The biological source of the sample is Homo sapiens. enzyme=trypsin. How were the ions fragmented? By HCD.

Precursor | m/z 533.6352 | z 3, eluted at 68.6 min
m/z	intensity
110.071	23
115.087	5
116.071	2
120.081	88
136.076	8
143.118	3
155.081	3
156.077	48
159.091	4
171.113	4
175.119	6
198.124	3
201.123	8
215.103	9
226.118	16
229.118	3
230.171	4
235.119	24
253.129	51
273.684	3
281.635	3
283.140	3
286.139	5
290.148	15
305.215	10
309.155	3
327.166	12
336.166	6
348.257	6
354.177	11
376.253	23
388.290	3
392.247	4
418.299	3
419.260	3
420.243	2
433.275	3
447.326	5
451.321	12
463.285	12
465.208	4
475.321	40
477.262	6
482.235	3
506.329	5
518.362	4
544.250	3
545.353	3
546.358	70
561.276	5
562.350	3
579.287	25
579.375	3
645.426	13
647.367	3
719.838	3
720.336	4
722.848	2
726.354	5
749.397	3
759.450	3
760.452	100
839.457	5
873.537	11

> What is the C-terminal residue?
Histidine, written H.

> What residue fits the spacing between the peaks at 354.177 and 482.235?
The residue matching the gap of 128.058 is glutamine (Q), residue mass 128.059.

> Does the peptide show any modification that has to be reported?
Yep: a TMTpro tag on the N-terminus.

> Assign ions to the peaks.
{"y1": 156.08, "y2": 253.13, "y3": 354.18, "y4": 482.24, "y5": 579.29, "y5++": 290.15, "y6": 726.35, "b1": 376.25, "b2": 475.32, "b3": 546.36, "b4": 645.43, "b5": 760.45, "b6": 873.54, "y2-H2O": 235.12, "y3-H2O": 336.17, "y4-NH3": 465.21, "y5-H2O": 561.28, "y5-NH3++": 281.64, "a1": 348.26, "a2": 447.33, "a3": 518.36, "int VA-CO": 143.12, "int VA": 171.11, "int PQ-CO": 198.12, "int DL-CO": 201.12, "int VD": 215.10, "int PQ": 226.12, "int DL": 229.12, "int AVD": 286.14, "int PQT-H2O": 309.16, "int PQT": 327.17, "H immonium": 110.07, "F immonium": 120.08, "whole tag": 305.22}

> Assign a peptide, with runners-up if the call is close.
[TMTpro]-AVAVDLFPQTPH
ID confidence: 99%
Alternatives: none found

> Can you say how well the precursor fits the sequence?
Calculation gives m/z 533.6336, hence an error of +3.1 ppm.

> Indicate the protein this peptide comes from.
tRNA (uracil-5-)-methyltransferase homolog A (TRMT2A, Q8IZ69), residues 568 to 579.